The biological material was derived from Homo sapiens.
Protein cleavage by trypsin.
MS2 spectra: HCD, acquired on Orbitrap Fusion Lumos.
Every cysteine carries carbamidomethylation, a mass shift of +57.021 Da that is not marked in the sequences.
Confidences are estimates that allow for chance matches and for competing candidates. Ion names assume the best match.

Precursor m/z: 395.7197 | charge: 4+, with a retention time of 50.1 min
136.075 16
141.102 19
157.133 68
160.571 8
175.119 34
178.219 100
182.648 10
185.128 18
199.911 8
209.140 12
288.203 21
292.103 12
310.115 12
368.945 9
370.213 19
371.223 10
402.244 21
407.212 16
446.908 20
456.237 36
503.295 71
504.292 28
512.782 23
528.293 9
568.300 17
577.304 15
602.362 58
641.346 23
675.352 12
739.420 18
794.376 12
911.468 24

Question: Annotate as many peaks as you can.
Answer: 157.133 [a2+]; 175.119 [y1+]; 185.128 [b2+]; 288.203 [y2+]; 310.115 [int GDH]; 370.213 [y6++]; 402.244 [y3+]; 456.237 [y8++]; 503.295 [y4+]; 512.782 [y9++]; 568.300 [y10-H2O++]; 577.304 [y10++]; 602.362 [y5+]; 739.420 [y6+]; 911.468 [y8+]

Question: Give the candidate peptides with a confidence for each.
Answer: AIK[GG]ELGDHVTNLR
Probability: 99%
Alternatives: none

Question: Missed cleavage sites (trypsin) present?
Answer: No.

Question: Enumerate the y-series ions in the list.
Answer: y1, y2, y3, y4, y5, y6, y8, y9 and y10.

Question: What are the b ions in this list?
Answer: b2.